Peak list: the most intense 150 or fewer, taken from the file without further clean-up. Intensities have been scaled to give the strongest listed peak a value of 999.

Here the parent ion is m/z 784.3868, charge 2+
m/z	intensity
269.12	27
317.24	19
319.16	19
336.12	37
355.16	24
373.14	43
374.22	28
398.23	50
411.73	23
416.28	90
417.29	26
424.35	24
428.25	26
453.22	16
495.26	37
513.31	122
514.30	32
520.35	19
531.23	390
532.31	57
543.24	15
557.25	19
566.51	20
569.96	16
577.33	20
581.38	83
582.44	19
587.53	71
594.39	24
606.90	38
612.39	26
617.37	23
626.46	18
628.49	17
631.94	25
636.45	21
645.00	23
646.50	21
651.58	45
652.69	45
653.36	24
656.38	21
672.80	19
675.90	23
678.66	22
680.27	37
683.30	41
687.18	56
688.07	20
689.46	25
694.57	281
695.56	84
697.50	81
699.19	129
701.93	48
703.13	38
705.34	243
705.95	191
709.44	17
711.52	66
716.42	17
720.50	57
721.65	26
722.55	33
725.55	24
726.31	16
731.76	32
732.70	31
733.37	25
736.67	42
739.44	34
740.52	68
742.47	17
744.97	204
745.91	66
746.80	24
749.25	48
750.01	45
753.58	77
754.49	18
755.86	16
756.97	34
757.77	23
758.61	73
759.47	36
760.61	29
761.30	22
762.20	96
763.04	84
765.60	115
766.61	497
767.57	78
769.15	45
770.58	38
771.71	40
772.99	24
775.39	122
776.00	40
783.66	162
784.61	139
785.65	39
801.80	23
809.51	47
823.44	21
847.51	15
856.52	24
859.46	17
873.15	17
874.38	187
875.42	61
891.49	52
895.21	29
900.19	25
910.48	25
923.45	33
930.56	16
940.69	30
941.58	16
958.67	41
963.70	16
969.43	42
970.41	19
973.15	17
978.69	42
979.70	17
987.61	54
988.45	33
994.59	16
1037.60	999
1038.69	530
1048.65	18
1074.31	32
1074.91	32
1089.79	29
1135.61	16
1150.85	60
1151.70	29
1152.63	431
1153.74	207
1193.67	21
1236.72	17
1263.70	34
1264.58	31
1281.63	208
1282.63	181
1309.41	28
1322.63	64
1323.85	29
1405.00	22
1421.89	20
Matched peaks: 317.24 is y3, 581.38 is y5, 694.57 is y6, 809.51 is y7, 1037.60 is y9, 1152.63 is y10, 1281.63 is y11, 705.34 is y12++, 416.28 is b4, 531.23 is b5, 874.38 is b8, 1322.63 is b12, 1263.70 is y11-H2O, 269.12 is b3-H2O, 398.23 is b4-H2O, 513.31 is b5-H2O, 969.43 is b9-H2O, 775.39 is precursor-H2O++, 417.29 is b4 M+1, 532.31 is b5 M+1, 582.44 is y5 M+1, 695.56 is y6 M+1, 875.42 is b8 M+1, 1038.69 is y9 M+1, 1153.74 is y10 M+1, 1282.63 is y11 M+1
Call: GTKEDPMDIYTAVK
How sure: very high, 99%
Not ruled out: none
Modified residues: none
Chemical formula: C68H110N16O24S
Error: -0.6 ppm
Matched intensity: 47%
Cleavages seen: 9 of 13
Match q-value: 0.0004
Protein: Putative cell wall binding repeat-containing protein (SAMN02745229_04032, A0A1M6G673)
Organism: Butyrivibrio fibrisolvens
Observed mass: 1566.759 Da
Residues whose order the peaks leave open: G1-T2, P6-M7, Y10-T11, V13-K14

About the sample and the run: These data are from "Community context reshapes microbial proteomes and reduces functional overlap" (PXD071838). Digest: trypsin. Acquired with CID fragmentation. Fragment tolerance: 0.5 m/z.